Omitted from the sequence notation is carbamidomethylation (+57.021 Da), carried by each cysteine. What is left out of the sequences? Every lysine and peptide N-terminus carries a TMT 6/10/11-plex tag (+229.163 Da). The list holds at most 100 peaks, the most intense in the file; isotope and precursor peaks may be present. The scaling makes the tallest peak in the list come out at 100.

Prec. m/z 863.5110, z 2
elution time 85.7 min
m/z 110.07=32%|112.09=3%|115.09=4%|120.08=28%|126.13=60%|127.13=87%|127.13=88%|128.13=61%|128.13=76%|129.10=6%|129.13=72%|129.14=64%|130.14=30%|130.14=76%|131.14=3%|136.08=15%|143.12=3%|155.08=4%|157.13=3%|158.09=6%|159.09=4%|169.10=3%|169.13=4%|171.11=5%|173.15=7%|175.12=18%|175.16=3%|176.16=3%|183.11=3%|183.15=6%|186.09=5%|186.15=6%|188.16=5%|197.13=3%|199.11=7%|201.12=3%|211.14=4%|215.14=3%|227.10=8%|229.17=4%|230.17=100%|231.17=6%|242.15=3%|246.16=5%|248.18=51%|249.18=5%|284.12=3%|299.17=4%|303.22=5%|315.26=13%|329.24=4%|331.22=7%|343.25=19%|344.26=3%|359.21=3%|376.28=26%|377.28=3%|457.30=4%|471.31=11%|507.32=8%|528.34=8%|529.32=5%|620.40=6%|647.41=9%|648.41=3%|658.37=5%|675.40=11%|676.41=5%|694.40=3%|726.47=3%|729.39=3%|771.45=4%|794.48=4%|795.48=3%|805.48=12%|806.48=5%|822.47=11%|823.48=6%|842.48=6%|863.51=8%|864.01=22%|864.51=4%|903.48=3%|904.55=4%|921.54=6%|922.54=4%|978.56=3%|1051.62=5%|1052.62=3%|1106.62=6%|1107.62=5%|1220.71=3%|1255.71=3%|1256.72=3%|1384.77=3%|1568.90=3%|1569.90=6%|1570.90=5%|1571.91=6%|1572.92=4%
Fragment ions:
120.08  F immonium
126.13  reporter ion
127.13  reporter ion
127.13  reporter ion
128.13  reporter ion
128.13  reporter ion
129.13  reporter ion
129.14  reporter ion
130.14  reporter ion
130.14  reporter ion
131.14  reporter ion
230.17  intact tag
231.17  intact tag 13C
299.17  int(GQL)
315.26  a(1)
343.25  b(1)
344.26  b(1) 13C
376.28  y(1)
377.28  y(1) 13C
471.31  b(2)
507.32  y(2)
528.34  b(3)
620.40  y(3)
647.41  a(4)
648.41  a(4) 13C
658.37  b(4)-NH3
675.40  b(4)
676.41  b(4) 13C
794.48  a(5)
795.48  a(5) 13C
805.48  y(5)
806.48  y(5) 13C
822.47  b(5)
823.48  b(5) 13C
863.51  precursor(2+)
904.55  y(6)
921.54  b(6)
922.54  b(6) 13C
978.56  b(7)
1051.62  y(7)
1052.62  y(7) 13C
1106.62  b(8)
1107.62  b(8) 13C
1255.71  y(9)
1256.72  y(9) 13C
Top hit: LQGFFVGQLMK
Confidence in the match: confident
Alternative assignments: nothing close
Modified residues: only the fixed ones; Calculated mass: 1725.0053 Da; Error: +1.2 ppm; Share of listed intensity explained: 74%; Measured neutral mass: 1725.007 Da; Residues the ladder does not order: none

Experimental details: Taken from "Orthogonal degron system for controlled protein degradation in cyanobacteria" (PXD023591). Sample origin: Synechococcus elongatus PCC 7942 = FACHB-805. Sample conditions: strain: PCC 7942; method: TMT labelling, nanoLC-MS/MS Q Exactive HF-X, HCD DDA; mixed conditions: uninduced, 2 h induced, 4 h induced degron system (3 replicates each). The proteins underwent trypsin digestion.